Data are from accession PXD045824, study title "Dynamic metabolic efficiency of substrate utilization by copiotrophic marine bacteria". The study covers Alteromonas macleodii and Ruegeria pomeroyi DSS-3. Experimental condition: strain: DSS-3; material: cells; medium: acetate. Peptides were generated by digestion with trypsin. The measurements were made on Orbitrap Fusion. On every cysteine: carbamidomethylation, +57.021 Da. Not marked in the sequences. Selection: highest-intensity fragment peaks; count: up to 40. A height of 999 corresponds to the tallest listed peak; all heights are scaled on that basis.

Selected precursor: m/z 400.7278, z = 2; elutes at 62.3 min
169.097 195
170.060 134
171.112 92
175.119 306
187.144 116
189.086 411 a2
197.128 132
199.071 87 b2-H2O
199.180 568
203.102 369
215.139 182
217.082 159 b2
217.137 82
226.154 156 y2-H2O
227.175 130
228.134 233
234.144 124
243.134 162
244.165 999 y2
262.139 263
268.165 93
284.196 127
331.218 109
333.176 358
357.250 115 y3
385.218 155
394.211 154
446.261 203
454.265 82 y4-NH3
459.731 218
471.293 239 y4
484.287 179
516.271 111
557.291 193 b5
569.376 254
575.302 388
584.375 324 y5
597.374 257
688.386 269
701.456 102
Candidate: DTLNLPK (99%)
Elemental formula: C35H61N9O12 | Monoisotopic mass: 799.4440 Da | Matched intensity: 31% | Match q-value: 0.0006 | Source protein: Isoleucine--tRNA ligase (ileS, Q5LNR7) | Protein's organism: Ruegeria pomeroyi | Measured neutral mass: 799.441 Da | Residues whose order the peaks leave open: D1-T2, P6-K7